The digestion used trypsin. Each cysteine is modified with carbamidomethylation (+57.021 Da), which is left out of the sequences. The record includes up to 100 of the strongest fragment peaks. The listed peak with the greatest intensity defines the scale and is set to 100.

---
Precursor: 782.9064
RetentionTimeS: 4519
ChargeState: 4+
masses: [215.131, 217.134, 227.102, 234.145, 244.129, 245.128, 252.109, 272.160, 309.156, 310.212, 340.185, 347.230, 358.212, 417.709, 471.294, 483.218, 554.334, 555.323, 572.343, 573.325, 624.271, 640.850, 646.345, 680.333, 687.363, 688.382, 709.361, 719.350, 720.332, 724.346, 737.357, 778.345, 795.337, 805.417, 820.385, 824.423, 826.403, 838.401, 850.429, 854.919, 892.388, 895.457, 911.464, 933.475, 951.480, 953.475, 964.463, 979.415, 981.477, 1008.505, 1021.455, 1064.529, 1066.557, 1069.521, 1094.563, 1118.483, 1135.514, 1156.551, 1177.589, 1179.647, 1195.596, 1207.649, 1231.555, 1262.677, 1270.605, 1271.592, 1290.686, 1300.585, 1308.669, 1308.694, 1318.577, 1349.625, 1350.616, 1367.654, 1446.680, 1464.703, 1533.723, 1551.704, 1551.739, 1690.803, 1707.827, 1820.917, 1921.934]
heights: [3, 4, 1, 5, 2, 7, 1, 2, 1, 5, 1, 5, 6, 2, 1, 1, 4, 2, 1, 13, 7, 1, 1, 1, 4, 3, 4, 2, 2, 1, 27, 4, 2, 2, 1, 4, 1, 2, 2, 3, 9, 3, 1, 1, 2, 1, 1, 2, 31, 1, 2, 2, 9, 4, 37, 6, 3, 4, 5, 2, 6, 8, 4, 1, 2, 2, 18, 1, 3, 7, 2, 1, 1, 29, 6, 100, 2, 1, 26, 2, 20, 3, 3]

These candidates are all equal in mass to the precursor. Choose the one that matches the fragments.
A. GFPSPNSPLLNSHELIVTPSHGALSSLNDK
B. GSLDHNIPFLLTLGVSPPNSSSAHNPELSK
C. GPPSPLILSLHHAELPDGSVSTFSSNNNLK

Answer: B

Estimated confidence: 0.99
Matched peaks:
217.13: int(PF-CO)
227.10: int(PE)
234.15: y2
244.13: int(GVS)
245.13: int(PF)
252.11: int(HN)
272.16: int(TLG)
309.16: int(PPN)
340.19: int(PEL)
347.23: y3
358.21: int(IPF)
417.71: b8++
471.29: int(IPFL)
483.22: int(PPNSS)
555.32: y5-H2O
572.34: int(PFLLT)
573.33: y5
624.27: b6
646.35: b12-NH3++
687.36: y6
709.36: a7
719.35: b7-H2O
720.33: b7-NH3
724.35: y14-NH3++
737.36: b7
824.42: y7
895.46: y8
964.46: b9-NH3
981.48: b9
1069.52: y10
1094.56: b10
1156.55: y11
1179.65: a11
1207.65: b11
1270.61: y12
1290.69: b12-H2O
1308.69: b12
1349.63: y13-H2O
1350.62: y13-NH3
1367.65: y13
1446.68: y14-H2O
1464.70: y14
1533.72: y15-H2O
1551.74: y15
1690.80: y17-NH3
1707.83: y17
1820.92: y18
1921.93: y19